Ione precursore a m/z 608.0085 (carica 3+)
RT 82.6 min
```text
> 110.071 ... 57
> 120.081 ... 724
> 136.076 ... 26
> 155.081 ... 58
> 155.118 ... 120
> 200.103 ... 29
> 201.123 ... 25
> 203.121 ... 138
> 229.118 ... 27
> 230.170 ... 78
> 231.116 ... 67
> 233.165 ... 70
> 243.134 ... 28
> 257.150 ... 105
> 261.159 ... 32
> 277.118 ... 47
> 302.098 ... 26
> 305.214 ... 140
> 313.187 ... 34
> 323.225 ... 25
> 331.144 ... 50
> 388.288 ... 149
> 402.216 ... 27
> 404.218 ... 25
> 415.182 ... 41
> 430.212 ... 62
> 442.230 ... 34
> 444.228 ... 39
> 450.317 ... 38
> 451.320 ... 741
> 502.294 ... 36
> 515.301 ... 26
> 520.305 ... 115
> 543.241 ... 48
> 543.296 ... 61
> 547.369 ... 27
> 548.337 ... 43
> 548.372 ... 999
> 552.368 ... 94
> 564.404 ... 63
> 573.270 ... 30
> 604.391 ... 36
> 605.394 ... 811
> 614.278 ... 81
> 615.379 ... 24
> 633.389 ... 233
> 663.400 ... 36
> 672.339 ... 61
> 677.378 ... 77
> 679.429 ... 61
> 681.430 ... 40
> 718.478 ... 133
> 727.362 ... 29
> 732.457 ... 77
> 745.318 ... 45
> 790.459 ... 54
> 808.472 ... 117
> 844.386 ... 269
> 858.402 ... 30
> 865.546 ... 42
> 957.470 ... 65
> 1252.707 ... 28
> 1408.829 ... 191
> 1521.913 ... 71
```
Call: VMAGALEGDIFIGPK(+304.21) 50%; or VMAGALEGDLFIGPK(+304.21) 50%
The sequence fits with Ile and with Leu.
Explained peaks for the leading candidate:
imm F	120.081
int GP	155.081
int AGA	200.103
int DI-CO	201.123
a2	203.121
int DI	229.118
b2	231.116
int IF-CO	233.165
int LE	243.134
int IF	261.159
int EGD	302.098
whole tag	305.214
int AGAL	313.187
int MAGA	331.144
a5	402.216
int LEGD	415.182
b5	430.212
y1	451.320
a6	515.301
b6	543.296
y2	548.372
y3	605.394
b7	672.339
y4	718.478
b9	844.386
y5	865.546
b10	957.470

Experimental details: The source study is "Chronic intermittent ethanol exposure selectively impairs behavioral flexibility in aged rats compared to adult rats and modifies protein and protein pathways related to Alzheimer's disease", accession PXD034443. Sample organism: Rattus norvegicus. The sample: material: hippocampus; time: young adult (8 weeks old at start); tmt mix: ethanol gavage and water gavage rats; fraction: 24. The peptides result from digestion with trypsin. The mass spectrometer used for acquisition was Q Exactive HF.